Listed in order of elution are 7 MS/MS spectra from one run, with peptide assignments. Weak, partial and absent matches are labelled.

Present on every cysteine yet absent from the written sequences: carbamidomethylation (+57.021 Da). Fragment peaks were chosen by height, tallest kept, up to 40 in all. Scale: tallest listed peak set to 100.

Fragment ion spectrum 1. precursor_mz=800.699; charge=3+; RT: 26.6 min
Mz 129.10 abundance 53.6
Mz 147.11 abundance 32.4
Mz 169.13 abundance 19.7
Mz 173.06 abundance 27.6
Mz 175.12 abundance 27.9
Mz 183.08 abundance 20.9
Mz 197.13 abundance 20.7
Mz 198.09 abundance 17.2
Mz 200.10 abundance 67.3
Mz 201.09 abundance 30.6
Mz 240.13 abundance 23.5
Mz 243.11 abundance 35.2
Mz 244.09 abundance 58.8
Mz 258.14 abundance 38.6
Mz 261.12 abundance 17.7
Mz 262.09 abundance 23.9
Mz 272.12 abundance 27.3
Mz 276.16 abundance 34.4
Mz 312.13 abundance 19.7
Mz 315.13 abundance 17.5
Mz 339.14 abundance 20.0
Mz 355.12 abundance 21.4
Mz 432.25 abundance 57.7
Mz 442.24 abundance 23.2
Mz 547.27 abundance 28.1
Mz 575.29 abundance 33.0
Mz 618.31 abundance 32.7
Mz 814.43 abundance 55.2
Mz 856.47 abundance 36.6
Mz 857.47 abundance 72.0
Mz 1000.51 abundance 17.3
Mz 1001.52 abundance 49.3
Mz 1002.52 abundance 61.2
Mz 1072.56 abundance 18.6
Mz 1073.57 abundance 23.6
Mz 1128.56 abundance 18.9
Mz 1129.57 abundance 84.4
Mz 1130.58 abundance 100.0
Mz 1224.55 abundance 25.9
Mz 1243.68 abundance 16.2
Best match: GDAQAAEAEGNEKDEAPVADGVEK - 0.90
Peaks accounted for:
m/z 244.09: b3
m/z 432.25: y4
m/z 814.43: y8
m/z 129.10: y1-H2O
m/z 258.14: y2-H2O
m/z 276.16: y2
m/z 618.31: y6
m/z 147.11: y1
m/z 547.27: y5
m/z 173.06: b2
m/z 272.12: internal AAE
m/z 355.12: b4-NH3
m/z 315.13: internal DAQ
Further peaks fit a co-eluting peptide: AGGGGGLGAGSPALSGGQAR [z=2] - y1 175.12, b4 243.11, y6 575.29, y9 856.47, y11 1000.51

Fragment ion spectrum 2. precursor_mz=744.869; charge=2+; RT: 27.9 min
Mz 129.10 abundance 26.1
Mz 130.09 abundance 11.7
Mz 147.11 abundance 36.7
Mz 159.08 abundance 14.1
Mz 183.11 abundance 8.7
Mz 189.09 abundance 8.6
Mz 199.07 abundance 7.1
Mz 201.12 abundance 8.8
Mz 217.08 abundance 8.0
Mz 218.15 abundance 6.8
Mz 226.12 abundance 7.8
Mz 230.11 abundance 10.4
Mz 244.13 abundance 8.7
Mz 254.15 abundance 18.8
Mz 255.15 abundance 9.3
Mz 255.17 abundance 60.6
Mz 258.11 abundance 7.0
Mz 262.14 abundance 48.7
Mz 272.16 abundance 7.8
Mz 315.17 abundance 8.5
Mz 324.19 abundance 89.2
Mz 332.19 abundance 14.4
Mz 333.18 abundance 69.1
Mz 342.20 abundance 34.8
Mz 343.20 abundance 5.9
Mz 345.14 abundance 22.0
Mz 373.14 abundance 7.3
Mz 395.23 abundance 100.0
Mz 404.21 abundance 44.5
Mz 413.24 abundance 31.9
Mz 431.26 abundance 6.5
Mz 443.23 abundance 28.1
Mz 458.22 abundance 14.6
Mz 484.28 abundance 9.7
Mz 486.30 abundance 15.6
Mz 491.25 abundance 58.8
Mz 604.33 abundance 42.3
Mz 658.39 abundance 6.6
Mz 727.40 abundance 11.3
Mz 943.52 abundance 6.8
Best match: DTSNQADVNLVNAK - 0.90
Peaks accounted for:
m/z 147.11: y1
m/z 129.10: y1-H2O
m/z 332.19: y3
m/z 130.09: y1-NH3
m/z 201.12: y2-NH3
m/z 189.09: a2
m/z 315.17: y3-NH3
m/z 217.08: b2
m/z 199.07: b2-H2O
m/z 218.15: y2
m/z 943.52: y9
m/z 658.39: y6
m/z 431.26: y4

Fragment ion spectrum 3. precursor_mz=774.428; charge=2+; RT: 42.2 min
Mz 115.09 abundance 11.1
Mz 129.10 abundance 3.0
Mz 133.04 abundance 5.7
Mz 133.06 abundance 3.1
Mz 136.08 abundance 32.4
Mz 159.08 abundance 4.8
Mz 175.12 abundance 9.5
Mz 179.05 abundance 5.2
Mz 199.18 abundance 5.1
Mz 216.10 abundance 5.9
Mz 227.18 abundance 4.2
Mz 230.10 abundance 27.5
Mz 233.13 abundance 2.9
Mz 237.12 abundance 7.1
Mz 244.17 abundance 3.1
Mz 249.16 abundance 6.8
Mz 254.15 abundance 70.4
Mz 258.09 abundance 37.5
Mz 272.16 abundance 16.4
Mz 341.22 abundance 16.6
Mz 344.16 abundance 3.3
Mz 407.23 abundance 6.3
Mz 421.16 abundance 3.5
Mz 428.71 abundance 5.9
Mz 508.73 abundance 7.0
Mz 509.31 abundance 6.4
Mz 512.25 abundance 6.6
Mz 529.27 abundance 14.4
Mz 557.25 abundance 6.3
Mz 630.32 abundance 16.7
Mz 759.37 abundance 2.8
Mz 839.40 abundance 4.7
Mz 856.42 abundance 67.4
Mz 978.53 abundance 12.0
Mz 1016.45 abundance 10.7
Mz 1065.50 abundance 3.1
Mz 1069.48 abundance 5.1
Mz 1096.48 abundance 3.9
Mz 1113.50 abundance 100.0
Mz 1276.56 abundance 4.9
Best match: LLSQQPGSEVPAPPK - 0.90
Peaks accounted for:
m/z 341.22: y3
m/z 978.53: y10
m/z 509.31: y5
m/z 199.18: a2
m/z 227.18: b2
m/z 244.17: y2
m/z 129.10: y1-H2O
Further peaks fit a co-eluting peptide: ASLYPCPETPQER [z=2] - b2 159.08, y1 175.12, b3 272.16, y4 529.27, y5 630.32, y6 759.37, y7 856.42, y8 1016.45, y9 1113.50, y10 1276.56

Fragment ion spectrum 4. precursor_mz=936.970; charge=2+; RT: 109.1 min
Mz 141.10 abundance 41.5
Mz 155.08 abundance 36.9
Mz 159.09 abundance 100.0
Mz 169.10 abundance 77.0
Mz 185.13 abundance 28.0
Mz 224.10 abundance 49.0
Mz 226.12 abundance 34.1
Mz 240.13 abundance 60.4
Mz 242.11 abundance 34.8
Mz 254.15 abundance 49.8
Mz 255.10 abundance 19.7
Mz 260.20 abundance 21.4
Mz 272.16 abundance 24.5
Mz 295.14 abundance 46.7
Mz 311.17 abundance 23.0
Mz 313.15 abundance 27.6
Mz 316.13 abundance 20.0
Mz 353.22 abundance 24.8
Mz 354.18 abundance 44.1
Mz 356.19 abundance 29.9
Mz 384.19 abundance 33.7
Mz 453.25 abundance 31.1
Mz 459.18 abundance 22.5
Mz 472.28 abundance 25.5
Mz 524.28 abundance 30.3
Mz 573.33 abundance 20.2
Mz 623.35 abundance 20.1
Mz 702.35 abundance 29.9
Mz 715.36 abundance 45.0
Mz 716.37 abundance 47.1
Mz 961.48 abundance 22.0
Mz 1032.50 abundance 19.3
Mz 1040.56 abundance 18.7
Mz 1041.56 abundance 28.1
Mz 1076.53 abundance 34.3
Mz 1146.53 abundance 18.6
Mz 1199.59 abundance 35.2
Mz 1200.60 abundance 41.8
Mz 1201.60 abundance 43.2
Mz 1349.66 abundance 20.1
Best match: IGPQQCISTSVGPSASQR - 0.60; alternatively anything else - 0.40
Peaks accounted for:
m/z 1076.53: y11
m/z 524.28: b5
m/z 702.35: y7
m/z 1349.66: y13

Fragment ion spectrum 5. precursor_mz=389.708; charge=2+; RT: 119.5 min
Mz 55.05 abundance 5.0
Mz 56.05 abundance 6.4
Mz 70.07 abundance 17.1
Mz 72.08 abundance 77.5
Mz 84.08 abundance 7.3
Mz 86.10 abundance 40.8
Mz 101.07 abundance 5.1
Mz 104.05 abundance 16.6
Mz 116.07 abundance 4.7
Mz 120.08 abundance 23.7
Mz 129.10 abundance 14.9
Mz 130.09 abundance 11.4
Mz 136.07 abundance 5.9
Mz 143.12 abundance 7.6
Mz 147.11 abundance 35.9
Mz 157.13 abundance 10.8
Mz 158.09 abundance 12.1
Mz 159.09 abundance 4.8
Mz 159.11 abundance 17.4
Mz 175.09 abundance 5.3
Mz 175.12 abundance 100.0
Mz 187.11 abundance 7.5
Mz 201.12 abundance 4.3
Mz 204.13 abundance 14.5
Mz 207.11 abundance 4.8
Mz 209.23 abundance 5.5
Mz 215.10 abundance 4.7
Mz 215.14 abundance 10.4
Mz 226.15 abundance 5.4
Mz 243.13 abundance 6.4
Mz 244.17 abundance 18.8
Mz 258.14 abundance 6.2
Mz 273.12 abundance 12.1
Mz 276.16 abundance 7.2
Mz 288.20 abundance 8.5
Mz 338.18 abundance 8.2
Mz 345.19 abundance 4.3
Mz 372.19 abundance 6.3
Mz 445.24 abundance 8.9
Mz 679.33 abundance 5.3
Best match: VSFGGSPK - 0.99
Peaks accounted for:
m/z 72.08: Imm-V
m/z 147.11: y1
m/z 120.08: Imm-F
m/z 244.17: y2
m/z 159.11: a2
m/z 70.07: Imm-P
m/z 129.10: y1-H2O
m/z 130.09: y1-NH3
m/z 445.24: y5
m/z 187.11: b2
m/z 84.08: Imm-K-NH3
m/z 226.15: y2-H2O

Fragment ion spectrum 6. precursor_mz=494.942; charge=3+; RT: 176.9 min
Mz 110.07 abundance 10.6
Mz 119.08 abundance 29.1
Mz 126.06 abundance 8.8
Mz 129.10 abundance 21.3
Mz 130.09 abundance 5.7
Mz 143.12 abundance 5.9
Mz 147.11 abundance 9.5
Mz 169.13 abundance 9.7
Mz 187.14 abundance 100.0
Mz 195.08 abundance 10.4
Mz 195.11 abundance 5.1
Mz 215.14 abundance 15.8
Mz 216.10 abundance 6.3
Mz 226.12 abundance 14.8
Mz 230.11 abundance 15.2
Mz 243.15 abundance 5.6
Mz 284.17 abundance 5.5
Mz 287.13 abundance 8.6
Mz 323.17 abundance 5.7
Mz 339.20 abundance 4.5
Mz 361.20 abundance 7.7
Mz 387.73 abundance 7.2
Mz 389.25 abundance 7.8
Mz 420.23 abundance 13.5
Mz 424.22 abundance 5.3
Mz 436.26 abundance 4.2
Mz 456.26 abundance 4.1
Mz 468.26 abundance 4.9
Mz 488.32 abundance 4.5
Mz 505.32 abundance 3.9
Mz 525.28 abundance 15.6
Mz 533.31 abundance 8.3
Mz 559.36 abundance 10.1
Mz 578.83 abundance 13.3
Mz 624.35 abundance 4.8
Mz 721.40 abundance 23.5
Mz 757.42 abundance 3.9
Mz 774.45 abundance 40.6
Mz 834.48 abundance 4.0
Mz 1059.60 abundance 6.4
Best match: TQPPPQLPVGPSHK - 0.99
Peaks accounted for:
m/z 721.40: y7
m/z 129.10: y1-H2O
m/z 525.28: y5
m/z 230.11: b2
m/z 226.12: y4-NH3(2+)
m/z 420.23: internal QPPP
m/z 578.83: y11(2+)
m/z 110.07: Imm-H
m/z 147.11: y1
m/z 533.31: internal PPPQL
m/z 361.20: y7(2+)
m/z 1059.60: y10
m/z 130.09: y1-NH3
m/z 323.17: internal QPP
m/z 284.17: y2
m/z 424.22: b4
m/z 468.26: y4
m/z 624.35: y6
m/z 339.20: internal PQL
m/z 436.26: internal PPQL
m/z 834.48: y8
Further peaks fit a co-eluting peptide: TISQAVNKK [z=2] - b2 215.14, y3 389.25, y4 488.32, y5 559.36, y7 774.45

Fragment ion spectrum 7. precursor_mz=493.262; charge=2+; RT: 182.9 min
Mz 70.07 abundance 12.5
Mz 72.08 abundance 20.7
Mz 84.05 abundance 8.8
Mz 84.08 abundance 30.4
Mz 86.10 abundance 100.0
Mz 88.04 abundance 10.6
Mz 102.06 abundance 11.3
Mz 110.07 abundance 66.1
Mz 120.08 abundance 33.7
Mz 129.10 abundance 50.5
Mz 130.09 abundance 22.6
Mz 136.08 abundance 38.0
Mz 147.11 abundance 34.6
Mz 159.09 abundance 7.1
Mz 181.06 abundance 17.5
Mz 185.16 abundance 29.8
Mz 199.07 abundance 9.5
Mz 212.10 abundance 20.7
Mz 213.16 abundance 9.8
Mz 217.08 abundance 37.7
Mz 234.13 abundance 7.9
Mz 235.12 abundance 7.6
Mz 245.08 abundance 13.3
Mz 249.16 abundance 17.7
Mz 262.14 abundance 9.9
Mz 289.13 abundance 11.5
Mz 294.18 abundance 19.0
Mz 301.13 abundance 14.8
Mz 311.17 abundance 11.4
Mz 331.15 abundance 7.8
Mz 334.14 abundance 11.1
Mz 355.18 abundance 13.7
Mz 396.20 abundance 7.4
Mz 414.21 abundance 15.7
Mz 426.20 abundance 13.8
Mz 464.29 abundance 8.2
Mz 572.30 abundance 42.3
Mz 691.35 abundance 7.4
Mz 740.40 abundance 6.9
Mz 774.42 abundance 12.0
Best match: IYHPNVDK - 0.99
Peaks accounted for:
m/z 86.10: Imm-L/I
m/z 110.07: Imm-H
m/z 129.10: y1-H2O
m/z 572.30: y5
m/z 136.08: Imm-Y
m/z 147.11: y1
m/z 84.08: Imm-K-NH3
m/z 130.09: y1-NH3
m/z 72.08: Imm-V
m/z 212.10: internal PN
m/z 249.16: a2
m/z 414.21: b3
m/z 301.13: internal YH
m/z 426.20: internal PNVD
m/z 355.18: y6(2+)
m/z 70.07: Imm-P
m/z 311.17: internal PNV
m/z 88.04: Imm-D
m/z 262.14: y2
m/z 235.12: internal HP
m/z 691.35: y6-H2O
m/z 396.20: b3-H2O

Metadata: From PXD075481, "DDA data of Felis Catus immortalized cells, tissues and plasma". Source organism: Felis catus. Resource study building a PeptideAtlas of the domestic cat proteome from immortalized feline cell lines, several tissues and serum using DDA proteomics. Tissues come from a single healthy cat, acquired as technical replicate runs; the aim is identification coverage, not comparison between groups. Sample conditions: material: brain tissue; health: healthy. Protein cleavage by trypsin. Fragment spectra were generated by HCD and measured on Q Exactive HF.